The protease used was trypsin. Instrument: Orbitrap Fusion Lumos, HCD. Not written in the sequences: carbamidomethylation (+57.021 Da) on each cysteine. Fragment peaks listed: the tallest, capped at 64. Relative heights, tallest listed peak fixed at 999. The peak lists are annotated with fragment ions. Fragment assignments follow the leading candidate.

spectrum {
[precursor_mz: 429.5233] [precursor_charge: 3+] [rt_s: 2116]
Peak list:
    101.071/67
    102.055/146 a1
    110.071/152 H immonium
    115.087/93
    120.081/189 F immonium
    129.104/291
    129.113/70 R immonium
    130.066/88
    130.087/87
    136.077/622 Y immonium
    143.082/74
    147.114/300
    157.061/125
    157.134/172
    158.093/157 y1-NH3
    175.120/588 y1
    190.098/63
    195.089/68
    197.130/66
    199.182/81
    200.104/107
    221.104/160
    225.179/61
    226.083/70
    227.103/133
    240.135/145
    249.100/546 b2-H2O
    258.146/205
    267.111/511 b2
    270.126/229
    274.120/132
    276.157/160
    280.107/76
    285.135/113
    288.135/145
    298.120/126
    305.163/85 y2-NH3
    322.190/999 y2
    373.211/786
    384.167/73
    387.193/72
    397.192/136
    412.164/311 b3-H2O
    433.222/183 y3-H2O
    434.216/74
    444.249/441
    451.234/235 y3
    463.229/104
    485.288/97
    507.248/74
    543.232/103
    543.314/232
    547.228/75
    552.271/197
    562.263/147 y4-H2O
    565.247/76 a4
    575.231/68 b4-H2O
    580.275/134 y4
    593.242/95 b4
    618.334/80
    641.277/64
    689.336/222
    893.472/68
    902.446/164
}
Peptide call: EHYYNEEFR (confident, 99%)
Modifications: none
Theoretical neutral mass: 1285.5364 Da
Bonds covered: 6 of 8
Precursor neutral mass: 1285.548 Da
Residues whose order the peaks leave open: E1-H2